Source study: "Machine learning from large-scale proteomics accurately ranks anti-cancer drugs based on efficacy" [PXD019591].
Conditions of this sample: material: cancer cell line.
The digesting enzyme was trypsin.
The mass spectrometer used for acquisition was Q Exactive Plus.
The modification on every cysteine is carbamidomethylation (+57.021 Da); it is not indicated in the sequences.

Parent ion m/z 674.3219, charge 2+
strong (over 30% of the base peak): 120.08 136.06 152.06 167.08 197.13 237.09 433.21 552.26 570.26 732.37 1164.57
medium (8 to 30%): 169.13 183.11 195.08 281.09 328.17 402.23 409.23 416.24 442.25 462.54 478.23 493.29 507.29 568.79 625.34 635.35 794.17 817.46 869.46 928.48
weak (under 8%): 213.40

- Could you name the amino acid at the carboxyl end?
  Serine (S).

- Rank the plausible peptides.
  * LS[Phospho]PTSLVHPVMS (0.99)

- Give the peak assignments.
  m/z 183.11: b2-H3PO4
m/z 237.09: y2
m/z 281.09: b2
m/z 409.23: b8-H3PO4(2+)
m/z 433.21: y4
m/z 507.29: b10-H3PO4(2+)
m/z 552.26: y5-H2O
m/z 568.79: y11-H3PO4(2+)
m/z 570.26: y5
m/z 625.34: precursor-H3PO4(2+)
m/z 635.35: internal PTSLVH
m/z 817.46: b8-H3PO4
m/z 869.46: y8

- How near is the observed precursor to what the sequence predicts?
  The computed m/z is 674.3225; the error is therefore -1.0 ppm.

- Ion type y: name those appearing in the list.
  y2, y4, y5 and y8.

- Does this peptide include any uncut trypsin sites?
  No missed cleavages.